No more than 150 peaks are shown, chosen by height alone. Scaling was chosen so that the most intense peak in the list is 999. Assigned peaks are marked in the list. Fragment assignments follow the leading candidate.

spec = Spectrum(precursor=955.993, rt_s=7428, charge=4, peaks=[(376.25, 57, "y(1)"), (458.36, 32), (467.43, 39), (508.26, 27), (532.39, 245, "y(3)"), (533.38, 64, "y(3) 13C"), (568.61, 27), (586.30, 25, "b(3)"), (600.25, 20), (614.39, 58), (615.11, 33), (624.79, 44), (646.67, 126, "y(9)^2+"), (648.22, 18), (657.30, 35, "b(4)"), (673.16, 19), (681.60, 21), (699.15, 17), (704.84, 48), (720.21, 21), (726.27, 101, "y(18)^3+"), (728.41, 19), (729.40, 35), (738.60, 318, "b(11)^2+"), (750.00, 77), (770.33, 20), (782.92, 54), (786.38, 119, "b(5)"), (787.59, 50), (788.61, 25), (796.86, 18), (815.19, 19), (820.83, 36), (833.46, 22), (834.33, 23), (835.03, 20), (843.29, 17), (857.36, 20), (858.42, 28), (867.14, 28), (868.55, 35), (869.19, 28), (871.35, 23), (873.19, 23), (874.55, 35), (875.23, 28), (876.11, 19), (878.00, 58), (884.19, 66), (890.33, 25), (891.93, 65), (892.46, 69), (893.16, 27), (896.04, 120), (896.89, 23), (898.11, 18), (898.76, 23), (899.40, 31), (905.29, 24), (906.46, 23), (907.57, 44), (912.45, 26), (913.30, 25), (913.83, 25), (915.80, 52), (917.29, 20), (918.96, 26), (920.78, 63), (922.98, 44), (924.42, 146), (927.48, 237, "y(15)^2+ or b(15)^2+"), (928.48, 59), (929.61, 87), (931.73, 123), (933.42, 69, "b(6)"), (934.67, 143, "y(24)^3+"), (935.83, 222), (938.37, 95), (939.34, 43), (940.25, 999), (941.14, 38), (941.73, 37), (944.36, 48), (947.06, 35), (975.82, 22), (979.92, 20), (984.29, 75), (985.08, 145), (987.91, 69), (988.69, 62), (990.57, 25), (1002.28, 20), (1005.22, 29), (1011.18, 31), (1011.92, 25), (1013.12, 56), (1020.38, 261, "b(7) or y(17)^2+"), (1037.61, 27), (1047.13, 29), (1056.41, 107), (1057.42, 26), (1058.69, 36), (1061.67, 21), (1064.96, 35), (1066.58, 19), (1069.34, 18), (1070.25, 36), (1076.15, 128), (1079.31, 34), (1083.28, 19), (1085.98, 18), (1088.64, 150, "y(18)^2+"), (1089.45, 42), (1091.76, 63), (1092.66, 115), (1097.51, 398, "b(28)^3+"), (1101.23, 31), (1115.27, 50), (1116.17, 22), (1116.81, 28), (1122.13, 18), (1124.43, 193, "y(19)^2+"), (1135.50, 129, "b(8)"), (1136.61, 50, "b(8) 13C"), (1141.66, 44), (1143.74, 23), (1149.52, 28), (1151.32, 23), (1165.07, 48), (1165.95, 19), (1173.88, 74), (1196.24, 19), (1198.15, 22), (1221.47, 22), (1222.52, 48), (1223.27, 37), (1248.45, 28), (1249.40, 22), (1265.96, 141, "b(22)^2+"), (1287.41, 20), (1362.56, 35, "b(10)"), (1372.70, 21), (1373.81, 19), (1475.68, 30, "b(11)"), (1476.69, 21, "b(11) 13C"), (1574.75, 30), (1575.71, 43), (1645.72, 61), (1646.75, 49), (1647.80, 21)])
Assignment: [TMT6plex]-VEQAEFSDLNLVAHANGGFSVDM[Oxidation]EVLRN[Deamidated]GVK[TMT6plex]
Confidence: 0.60
Alternatives: [TMT6plex]-VEQAEFSDLNLVAHAN[Deamidated]GGFSVDM[Oxidation]EVLRNGVK[TMT6plex] 0.30
Source protein: Synapsin-1 (Syn1, O88935); Neutral mass: 3819.943 Da

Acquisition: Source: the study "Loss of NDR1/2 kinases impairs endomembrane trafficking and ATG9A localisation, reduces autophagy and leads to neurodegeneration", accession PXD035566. Organism(s): Mus musculus. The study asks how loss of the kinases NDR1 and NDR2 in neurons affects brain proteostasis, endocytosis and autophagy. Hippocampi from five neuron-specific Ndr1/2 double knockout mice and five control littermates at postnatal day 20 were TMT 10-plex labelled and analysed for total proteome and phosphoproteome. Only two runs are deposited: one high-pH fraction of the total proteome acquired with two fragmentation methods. Sample details: strain: C57BL/6J background; material: hippocampus; time: postnatal day 20; extract: total proteome (phospho-enrichment flow-through), high-pH reversed-phase fraction; tmt mix: 5 control and 5 Ndr1/2 double knockout hippocampi; fraction: high-pH fraction 4. Enzyme used for proteolysis: trypsin. Recorded with CID fragmentation (instrument: Orbitrap Eclipse). Low-resolution MS/MS; allow 0.5 m/z on fragment masses.